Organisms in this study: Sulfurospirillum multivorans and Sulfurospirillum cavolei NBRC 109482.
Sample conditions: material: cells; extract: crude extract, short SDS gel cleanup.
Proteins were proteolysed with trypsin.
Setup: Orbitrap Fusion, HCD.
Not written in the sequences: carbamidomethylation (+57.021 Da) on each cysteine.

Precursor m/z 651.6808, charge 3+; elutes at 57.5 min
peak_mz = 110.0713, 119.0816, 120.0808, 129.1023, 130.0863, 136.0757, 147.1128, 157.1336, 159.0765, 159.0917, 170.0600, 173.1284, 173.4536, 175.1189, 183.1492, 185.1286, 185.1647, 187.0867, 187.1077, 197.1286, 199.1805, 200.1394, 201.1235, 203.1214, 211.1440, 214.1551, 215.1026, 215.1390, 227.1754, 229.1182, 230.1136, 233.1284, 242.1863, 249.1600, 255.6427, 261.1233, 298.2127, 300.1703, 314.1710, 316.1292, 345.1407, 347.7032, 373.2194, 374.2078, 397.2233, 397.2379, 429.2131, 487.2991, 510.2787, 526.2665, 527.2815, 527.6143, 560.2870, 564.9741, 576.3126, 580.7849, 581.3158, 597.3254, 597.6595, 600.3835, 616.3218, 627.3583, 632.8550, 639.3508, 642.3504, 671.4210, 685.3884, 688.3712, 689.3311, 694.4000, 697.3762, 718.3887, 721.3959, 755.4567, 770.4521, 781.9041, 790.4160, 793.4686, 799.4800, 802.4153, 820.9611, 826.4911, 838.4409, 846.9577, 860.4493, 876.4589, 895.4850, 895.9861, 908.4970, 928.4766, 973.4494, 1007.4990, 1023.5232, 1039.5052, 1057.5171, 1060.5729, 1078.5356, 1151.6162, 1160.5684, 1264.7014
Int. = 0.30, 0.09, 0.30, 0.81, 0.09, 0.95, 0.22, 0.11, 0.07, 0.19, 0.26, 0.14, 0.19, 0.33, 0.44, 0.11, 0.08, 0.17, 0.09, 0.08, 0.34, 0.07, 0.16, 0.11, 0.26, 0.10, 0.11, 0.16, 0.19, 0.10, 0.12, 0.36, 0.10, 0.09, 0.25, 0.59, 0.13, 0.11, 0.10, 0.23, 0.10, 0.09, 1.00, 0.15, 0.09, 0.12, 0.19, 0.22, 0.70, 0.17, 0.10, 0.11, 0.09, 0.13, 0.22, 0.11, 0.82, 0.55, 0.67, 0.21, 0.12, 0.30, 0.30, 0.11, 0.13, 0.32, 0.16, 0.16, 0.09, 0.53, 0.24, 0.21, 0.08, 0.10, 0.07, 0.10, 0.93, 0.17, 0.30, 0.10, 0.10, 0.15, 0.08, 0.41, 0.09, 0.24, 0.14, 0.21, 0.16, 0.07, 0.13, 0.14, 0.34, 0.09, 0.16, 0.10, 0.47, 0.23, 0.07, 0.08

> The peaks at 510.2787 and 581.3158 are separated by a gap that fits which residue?
Spacing 71.0371 -> alanine (A), residue mass 71.0371.

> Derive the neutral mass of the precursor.
A neutral mass of 1952.021 Da follows from (m/z − 1.00728) × 3.

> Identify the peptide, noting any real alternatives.
YPIWEIKDDVLAHPTR (high, 99%)

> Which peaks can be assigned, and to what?
175.12 is y1, 373.22 is y3, 510.28 is y4, 255.64 is y4^2, 581.32 is y5, 694.40 is y6, 347.70 is y6^2, 793.47 is y7, 397.24 is y7^2, 908.50 is y8, 1023.52 is y9, 1151.62 is y10, 576.31 is y10^2, 1264.70 is y11, 632.86 is y11^2, 697.38 is y12^2, 790.42 is y13^2, 527.28 is y13^3, 846.96 is y14^2, 564.97 is y14^3, 895.49 is y15^2, 597.33 is y15^3, 261.12 is b2, 374.21 is b3, 560.29 is b4, 689.33 is b5, 802.42 is b6, 1160.57 is b9, 580.78 is b9^2, 688.37 is y12-H2O^2, 838.44 is y14-NH3^2, 781.90 is b13-H2O^2, 233.13 is a2, 157.13 is LA-CO internal, 183.15 is PI-CO internal, 185.13 is LA internal, 187.11 is DV-CO internal, 211.14 is PI internal, 215.10 is DV internal, 242.19 is IK internal, 300.17 is IW internal, 316.13 is WE internal, 397.22 is PIW internal, 429.21 is IWE internal, 526.27 is PIWE internal, 639.35 is PIWEI internal, 110.07 is imm(H), 136.08 is imm(Y), 159.09 is imm(W), 527.61 is y13^3 isotope, 597.66 is y15^3 isotope, 895.99 is y15^2 isotope